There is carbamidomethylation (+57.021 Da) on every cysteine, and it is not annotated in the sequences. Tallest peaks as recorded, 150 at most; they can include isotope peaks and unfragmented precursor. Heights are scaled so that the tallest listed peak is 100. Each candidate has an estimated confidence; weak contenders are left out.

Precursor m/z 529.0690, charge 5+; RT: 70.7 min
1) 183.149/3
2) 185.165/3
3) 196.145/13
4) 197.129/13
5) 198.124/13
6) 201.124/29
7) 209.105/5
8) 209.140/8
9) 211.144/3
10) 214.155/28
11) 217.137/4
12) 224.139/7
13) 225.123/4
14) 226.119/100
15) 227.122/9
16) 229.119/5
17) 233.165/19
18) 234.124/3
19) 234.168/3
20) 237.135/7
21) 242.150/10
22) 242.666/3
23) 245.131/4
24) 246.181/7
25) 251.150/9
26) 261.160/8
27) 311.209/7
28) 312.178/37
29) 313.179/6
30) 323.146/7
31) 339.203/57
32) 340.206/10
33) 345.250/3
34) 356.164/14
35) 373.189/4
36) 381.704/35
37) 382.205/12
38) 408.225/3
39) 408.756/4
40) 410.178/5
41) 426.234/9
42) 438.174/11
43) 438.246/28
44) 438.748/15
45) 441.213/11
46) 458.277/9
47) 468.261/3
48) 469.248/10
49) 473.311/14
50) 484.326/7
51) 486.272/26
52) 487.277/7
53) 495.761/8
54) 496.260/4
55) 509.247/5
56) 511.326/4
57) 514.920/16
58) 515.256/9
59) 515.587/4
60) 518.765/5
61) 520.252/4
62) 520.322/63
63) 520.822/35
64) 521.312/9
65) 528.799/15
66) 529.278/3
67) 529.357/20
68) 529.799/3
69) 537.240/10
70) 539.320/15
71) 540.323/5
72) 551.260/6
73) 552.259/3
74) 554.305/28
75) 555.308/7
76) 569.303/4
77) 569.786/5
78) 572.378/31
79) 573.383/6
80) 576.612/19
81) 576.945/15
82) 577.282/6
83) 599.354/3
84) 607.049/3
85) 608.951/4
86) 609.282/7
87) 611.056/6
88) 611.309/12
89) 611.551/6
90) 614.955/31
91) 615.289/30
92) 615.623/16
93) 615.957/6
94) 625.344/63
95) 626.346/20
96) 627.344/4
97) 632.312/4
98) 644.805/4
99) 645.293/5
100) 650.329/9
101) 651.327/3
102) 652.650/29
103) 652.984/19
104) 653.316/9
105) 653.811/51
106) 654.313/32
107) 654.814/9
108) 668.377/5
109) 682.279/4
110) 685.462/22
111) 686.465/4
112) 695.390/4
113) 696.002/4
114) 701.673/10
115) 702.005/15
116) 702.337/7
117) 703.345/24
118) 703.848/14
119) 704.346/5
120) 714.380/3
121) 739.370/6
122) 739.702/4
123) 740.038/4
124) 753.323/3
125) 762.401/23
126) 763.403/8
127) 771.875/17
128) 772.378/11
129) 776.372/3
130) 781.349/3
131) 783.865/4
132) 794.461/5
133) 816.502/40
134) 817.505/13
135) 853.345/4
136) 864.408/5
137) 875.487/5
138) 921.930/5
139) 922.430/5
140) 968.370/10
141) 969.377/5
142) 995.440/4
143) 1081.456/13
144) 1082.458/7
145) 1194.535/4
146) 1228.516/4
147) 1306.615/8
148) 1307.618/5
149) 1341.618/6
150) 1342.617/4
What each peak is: 312.178 = y2; 554.305 = y4; 625.344 = y5; 762.401 = y6; 381.704 = y6++; 875.487 = y7; 438.246 = y7++; 495.761 = y8++; 1306.615 = y12; 653.811 = y12++; 703.345 = y13++; 771.875 = y14++; 514.920 = y14+++; 864.408 = y16++; 576.612 = y16+++; 921.930 = y17++; 614.955 = y17+++; 652.650 = y18+++; 701.673 = y19+++; 739.370 = y20+++; 201.124 = b2; 426.234 = b4; 539.320 = b5; 373.189 = y6-NH3++; 644.805 = y12-H2O++; 645.293 = y12-NH3++; 408.225 = b4-H2O; 521.312 = b5-H2O; 668.377 = b6-H2O; 511.326 = a5; 197.129 = int VP; 198.124 = int PQ-CO; 209.105 = int HA; 209.140 = int HV-CO; 226.119 = int PQ; 229.119 = int ID; 233.165 = int IF-CO; 237.135 = int HV; 251.150 = int LH; 261.160 = int IF; 323.146 = int GQH; 339.203 = int PQI; 438.174 = int DGQH; 599.354 = int PQIFI; 714.380 = int PQIFID; 227.122 = int PQ isotope; 234.168 = int IF-CO isotope; 313.179 = y2 isotope; 340.206 = int PQI isotope; 382.205 = y6++ isotope; 438.748 = y7++ isotope; 496.260 = y8++ isotope; 515.256 = y14+++ isotope; 515.587 = y14+++ 2nd isotope; 540.323 = b5 isotope; 555.308 = y4 isotope; 576.945 = y16+++ isotope; 577.282 = y16+++ 2nd isotope; 615.289 = y17+++ isotope; 615.623 = y17+++ 2nd isotope; 615.957 = y17+++ 3rd isotope; 626.346 = y5 isotope; 627.344 = y5 2nd isotope; 652.984 = y18+++ isotope; 653.316 = y18+++ 2nd isotope; 654.313 = y12++ isotope; 654.814 = y12++ 2nd isotope; 702.005 = y19+++ isotope; 702.337 = y19+++ 2nd isotope; 703.848 = y13++ isotope; 704.346 = y13++ 2nd isotope; 739.702 = y20+++ isotope; 740.038 = y20+++ 2nd isotope; 763.403 = y6 isotope; 772.378 = y14++ isotope; 922.430 = y17++ isotope; 1307.618 = y12 isotope
Assignment: TVPQIFIDGQHVGGSDDLHALEHR 0.99
Mods: none
Formula: C115H177N35O37
Monoisotopic mass: 2640.3045 Da
Intensity explained: 63%
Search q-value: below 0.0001
Protein: Glutaredoxin (Pden_2586, A1B579)
Location: 54-77
Observed mass: 2640.309 Da
Probable co-eluting peptide: QIMLVQVVK/2 at m/z 529.33, with 242.150 = b2; 246.181 = y2; 345.250 = y3; 473.311 = y4; 486.272 = b4; 572.378 = y5; 685.462 = y6; 816.502 = y7

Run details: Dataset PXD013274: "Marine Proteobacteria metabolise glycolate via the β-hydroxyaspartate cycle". The sample analysed here came from Paracoccus denitrificans PD1222. Experimental condition: strain: PD1222; material: cells; time: mid-exponential phase; extract: SDS lysate, tryptic peptides (SP3). The peptides result from digestion with trypsin. Data acquired on Q Exactive.